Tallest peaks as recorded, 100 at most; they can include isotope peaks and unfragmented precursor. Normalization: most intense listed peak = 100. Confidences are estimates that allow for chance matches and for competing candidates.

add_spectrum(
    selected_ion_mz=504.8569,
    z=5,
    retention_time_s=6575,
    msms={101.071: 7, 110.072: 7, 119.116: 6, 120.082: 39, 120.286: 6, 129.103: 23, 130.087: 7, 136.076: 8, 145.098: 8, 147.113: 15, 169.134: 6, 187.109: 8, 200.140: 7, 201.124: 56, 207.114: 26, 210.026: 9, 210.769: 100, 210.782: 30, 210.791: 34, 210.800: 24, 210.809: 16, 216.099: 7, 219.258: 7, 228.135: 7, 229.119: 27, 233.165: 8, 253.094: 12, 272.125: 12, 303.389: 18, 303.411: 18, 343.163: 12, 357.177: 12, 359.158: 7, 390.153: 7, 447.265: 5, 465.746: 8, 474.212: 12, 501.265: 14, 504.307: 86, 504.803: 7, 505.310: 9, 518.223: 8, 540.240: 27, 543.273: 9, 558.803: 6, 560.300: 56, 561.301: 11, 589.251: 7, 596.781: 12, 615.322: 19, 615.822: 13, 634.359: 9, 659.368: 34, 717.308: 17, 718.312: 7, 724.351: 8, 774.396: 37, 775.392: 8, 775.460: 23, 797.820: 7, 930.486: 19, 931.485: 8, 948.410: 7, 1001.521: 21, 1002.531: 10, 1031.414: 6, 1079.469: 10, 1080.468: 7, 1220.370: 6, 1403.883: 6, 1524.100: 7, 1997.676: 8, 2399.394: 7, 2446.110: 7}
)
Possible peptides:
1. DHHQAQFTNLVDIAGVDVPC[+57.0215]RK - confident, 99%
Cleavages seen: 13 of 21
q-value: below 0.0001
Taxon: Drosophila melanogaster
Order taken from the database: D1-H2, Q4-A5, F7-N9, D12-I13, G15-V16, P19-R21
Labelled peaks:
147.113 → y1
560.300 → y4
659.368 → y5
774.396 → y6
930.486 → y8
465.746 → y8(2+)
1001.521 → y9
501.265 → y9(2+)
615.322 → y11(2+)
253.094 → b2
390.153 → b3
589.251 → b5
717.308 → b6
359.158 → b6(2+)
1079.469 → b9
540.240 → b9(2+)
596.781 → b10(2+)
129.103 → y1-H2O
130.087 → y1-NH3
543.273 → y4-NH3
474.212 → b8-H2O(2+)
228.135 → int AGV
272.125 → int GVD
343.163 → int AGVD
357.177 → int DIAG
101.071 → imm(Q)
110.072 → imm(H)
120.082 → imm(F)
561.301 → y4 M+1
615.822 → y11(2+) M+1
718.312 → b6 M+1
931.485 → y8 M+1
1002.531 → y9 M+1
1080.468 → b9 M+1

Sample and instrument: The sample was sourced from Drosophila melanogaster. The digestion used trypsin. The peptide ions were fragmented by HCD.